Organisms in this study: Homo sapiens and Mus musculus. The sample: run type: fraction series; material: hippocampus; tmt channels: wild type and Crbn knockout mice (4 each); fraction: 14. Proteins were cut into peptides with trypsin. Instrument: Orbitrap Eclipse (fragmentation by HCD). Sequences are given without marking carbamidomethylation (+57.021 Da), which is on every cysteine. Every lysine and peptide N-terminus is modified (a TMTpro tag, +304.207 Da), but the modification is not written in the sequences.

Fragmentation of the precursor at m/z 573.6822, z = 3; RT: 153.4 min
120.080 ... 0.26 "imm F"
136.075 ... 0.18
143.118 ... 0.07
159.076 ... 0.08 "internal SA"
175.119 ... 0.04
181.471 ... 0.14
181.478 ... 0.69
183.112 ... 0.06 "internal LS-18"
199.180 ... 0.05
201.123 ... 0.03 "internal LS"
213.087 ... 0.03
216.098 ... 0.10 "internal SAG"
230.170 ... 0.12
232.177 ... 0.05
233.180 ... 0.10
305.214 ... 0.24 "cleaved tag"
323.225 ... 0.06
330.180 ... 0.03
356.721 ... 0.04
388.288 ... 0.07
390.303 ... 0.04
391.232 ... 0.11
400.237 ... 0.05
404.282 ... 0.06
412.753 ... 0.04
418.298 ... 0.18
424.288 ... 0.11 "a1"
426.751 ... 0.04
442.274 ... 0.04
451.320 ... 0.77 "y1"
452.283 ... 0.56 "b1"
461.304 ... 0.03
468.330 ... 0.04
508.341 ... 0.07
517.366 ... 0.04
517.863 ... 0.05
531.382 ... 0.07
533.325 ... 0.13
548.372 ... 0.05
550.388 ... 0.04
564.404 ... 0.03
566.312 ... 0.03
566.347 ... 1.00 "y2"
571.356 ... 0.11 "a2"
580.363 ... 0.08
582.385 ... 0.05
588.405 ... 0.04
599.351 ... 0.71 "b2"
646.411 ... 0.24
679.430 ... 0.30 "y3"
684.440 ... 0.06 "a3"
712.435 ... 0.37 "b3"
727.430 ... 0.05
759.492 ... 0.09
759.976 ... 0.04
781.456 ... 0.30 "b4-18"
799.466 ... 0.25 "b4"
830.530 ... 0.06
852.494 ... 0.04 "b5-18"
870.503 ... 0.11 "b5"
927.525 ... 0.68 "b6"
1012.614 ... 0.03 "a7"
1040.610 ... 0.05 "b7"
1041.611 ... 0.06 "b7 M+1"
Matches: {"FFLSAGLIDK": "99%"}
Elemental formula: C70[13C]14H133N13[15N]4O20 | Matched intensity: 64% | Cleavages seen: 9 of 9 | Protein match: Transmembrane protein 43 (Tmem43, Q9DBS1) | Measured neutral mass: 1718.025 Da